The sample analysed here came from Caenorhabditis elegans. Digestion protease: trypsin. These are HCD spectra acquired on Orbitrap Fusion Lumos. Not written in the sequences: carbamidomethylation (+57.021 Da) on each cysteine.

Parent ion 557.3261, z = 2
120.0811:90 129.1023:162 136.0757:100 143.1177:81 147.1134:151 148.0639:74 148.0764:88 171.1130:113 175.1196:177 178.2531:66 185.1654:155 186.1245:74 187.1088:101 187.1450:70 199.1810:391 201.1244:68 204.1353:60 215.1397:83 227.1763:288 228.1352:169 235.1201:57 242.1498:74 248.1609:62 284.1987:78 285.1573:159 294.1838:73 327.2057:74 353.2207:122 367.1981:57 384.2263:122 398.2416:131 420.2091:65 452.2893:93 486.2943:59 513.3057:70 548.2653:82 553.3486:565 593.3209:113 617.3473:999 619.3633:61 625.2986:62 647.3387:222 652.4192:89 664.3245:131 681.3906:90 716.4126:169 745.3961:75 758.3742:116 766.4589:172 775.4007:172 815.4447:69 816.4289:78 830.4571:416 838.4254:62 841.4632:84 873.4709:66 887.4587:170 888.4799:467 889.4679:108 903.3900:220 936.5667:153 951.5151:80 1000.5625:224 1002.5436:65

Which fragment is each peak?
175.1196 (y1), 617.3473 (y5), 716.4126 (y6), 830.4571 (y7), 1000.5625 (y9), 171.1130 (b2), 284.1987 (b3), 398.2416 (b4), 553.3486 (y5-64), 652.4192 (y6-64), 766.4589 (y7-64), 936.5667 (y9-64), 143.1177 (a2), 285.1573 (internal GLN), 327.2057 (internal LNV), 384.2263 (internal GLNV)

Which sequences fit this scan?
IGLNVPM[Oxidation]VVR (99%)

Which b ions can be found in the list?
b2, b3 and b4.